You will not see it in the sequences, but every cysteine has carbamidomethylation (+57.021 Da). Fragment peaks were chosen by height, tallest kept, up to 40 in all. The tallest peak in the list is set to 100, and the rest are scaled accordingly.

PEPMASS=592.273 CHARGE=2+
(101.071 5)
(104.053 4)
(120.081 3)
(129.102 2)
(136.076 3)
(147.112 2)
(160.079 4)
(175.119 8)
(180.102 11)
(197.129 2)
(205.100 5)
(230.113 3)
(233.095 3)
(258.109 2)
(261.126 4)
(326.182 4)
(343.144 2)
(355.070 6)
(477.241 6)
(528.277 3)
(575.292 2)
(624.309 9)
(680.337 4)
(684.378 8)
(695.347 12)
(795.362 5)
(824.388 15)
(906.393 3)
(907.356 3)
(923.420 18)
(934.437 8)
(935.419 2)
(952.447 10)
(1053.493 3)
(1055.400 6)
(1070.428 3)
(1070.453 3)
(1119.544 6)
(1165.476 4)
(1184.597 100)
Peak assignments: 175.12 is y1, 680.34 is y5, 795.36 is y6, 923.42 is y7, 1070.45 is y8, 261.13 is b2, 906.39 is y7-NH3, 197.13 is b2-CH4SO, 101.07 is immonium Q, 104.05 is immonium M, 120.08 is immonium F
Matches:
  LM[Oxidation]QDQETFR (firm)
PTMs: oxidation on M2
Elemental formula: C49H78N14O18S
Explained intensity: 19%
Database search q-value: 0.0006

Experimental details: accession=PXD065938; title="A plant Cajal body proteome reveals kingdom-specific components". organism=Nicotiana benthamiana. Experimental condition: material: leaf nuclear fractions and isolated Cajal bodies; extract: fluorescence-activated sorted nuclei and particles, crosslink reversed; method: label-free, Orbitrap Exploris 480, top20 HCD; pooled peak list. The protein sample was treated with trypsin for digestion. These are deconvoluted peaks, so an ion of higher charge, the precursor included, can appear at its 1+ m/z.